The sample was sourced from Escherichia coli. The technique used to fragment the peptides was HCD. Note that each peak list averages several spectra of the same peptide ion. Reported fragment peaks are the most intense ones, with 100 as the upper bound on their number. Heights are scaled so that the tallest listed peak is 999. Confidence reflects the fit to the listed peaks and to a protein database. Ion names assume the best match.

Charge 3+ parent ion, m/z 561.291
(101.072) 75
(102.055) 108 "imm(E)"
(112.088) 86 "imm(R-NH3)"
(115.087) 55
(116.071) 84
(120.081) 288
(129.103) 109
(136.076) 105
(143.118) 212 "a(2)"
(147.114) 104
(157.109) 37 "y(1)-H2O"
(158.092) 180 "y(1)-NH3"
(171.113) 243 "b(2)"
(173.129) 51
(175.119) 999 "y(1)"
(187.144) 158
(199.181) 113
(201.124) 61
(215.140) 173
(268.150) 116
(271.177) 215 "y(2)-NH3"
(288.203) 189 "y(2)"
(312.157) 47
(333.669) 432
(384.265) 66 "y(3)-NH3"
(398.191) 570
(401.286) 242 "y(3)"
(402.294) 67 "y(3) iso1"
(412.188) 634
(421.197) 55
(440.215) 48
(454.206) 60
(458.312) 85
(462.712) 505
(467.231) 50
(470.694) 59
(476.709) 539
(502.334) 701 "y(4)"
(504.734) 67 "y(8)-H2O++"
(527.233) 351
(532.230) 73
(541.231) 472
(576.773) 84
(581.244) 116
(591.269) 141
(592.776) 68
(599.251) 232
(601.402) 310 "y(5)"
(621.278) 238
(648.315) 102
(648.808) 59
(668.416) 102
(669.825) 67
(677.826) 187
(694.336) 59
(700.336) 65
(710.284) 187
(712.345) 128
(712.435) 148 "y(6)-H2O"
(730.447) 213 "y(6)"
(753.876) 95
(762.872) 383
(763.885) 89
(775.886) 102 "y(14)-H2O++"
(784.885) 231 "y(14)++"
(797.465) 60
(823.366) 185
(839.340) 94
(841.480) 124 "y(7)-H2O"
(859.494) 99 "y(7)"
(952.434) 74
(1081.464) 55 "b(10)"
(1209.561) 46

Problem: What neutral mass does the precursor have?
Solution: 1680.851 Da. Working: subtract the proton mass 1.00728 from the m/z, then multiply by 3.

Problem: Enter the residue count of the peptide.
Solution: Length: 15 residues.

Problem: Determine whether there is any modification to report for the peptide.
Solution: Yes. Modification(s): a potassium ion in place of a proton on E8.

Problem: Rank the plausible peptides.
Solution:
1. IGIIGAMEEEVTLLR + a potassium ion in place of a proton (+37.956 Da) (site open)	confident

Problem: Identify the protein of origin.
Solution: 5'-methylthioadenosine/S-adenosylhomocysteine nucleosidase (mtnN, P0AF12), residues 3 to 17.